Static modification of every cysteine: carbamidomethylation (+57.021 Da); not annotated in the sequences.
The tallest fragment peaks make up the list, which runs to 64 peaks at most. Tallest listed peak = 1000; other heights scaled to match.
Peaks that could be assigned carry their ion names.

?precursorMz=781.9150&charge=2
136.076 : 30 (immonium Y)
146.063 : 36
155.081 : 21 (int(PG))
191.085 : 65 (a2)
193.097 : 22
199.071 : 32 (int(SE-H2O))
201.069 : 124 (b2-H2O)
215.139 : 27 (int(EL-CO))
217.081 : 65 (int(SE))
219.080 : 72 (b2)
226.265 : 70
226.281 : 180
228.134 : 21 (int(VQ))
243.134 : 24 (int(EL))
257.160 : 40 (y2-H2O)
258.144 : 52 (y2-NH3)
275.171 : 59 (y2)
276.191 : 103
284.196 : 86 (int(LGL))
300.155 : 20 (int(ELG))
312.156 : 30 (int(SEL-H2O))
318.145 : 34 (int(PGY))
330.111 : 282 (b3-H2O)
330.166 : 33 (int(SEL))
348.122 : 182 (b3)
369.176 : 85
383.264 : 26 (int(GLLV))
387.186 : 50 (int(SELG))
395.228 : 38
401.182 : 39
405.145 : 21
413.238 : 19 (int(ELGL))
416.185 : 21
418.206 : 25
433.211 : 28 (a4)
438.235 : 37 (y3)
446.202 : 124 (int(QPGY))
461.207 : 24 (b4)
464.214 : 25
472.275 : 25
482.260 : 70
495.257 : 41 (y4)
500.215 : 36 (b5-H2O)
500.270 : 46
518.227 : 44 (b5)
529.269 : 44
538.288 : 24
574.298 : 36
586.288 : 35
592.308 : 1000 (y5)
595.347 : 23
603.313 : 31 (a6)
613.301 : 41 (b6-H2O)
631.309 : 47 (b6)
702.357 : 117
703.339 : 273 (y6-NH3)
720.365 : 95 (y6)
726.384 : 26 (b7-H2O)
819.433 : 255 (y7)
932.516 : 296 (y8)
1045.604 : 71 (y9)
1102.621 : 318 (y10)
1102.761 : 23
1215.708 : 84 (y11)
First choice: MSELGLLVQPGYQK 99%
Modifications: none
Formula: C70H115N17O21S
Calculated monoisotopic mass: 1561.8174 Da
Error: -1.3 ppm
Cleavages seen: 11 of 13
Protein: TROVE domain-containing protein (CHLRE_17g725750v5, A0A2K3CQL0)
Position in protein: 492-505
Protein's organism: Chlamydomonas reinhardtii
Order taken from the database: M1-S2, Q13-K14

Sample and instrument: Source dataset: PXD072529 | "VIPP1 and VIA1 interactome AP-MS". Organisms in this study: Synechocystis sp. PCC 6803 and Chlamydomonas reinhardtii. The study identifies interaction partners of the chloroplast protein VIA1 and the thylakoid remodelling factor VIPP1, using FLAG and anti-VIPP1 co-immunoprecipitation with mass spectrometry in Chlamydomonas reinhardtii under standard and high light, in wild type and via1 backgrounds, with bead-only or untagged controls. A FLAG IP of a tagged VIA1 ortholog in Synechocystis sp. PCC 6803 tests conservation. Experimental condition: extract: co-immunoprecipitation eluate, in-gel trypsin digest. Proteins were cut into peptides with trypsin. Fragmentation = HCD.